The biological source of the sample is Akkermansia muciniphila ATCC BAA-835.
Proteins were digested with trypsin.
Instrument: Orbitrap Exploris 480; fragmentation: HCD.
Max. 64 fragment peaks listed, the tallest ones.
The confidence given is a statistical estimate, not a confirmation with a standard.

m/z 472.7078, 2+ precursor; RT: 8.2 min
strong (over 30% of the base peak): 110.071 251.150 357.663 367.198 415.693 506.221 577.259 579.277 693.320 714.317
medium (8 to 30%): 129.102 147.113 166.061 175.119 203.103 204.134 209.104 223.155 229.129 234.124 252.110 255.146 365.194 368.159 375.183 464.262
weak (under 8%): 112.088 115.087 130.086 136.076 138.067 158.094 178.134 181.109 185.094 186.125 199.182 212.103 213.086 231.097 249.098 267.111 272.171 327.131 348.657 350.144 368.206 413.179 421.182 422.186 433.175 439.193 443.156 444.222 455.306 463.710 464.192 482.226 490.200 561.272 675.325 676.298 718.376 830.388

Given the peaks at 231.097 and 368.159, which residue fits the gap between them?
A difference of 137.062 is observed; it matches histidine (H), residue mass 137.059.

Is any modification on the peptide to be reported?
Nope.

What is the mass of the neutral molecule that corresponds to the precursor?
943.401 Da, from (m/z − 1.00728) × 2.

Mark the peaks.
y1 (175.119), y2 (272.171), y3 (375.183), y4 (506.221), y5 (577.259), y6 (714.317), y6++ (357.663), y7++ (422.186), b2 (231.097), b3 (368.159), b4 (439.193), y1-NH3 (158.094), y2-NH3 (255.146), y7-H2O++ (413.179), b2-H2O (213.086), b3-H2O (350.144), b4-H2O (421.182), a2 (203.103), precursor-NH3++ (464.192), int. HA-CO (181.109), int. HA (209.104), int. EH-H2O (249.098), int. EH (267.111), int. HAMC (443.156), imm(H) (110.071), imm(R-NH3) (112.088)

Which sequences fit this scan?
TEHAMCPR
Confidence: very strong
Probably mixed in: LHNPDYGK (2+, m/z 472.24): y1 (147.113), y2 (204.134), b2 (251.150), b3 (365.194), y3 (367.198), y4 (482.226), y5 (579.277), y6 (693.320)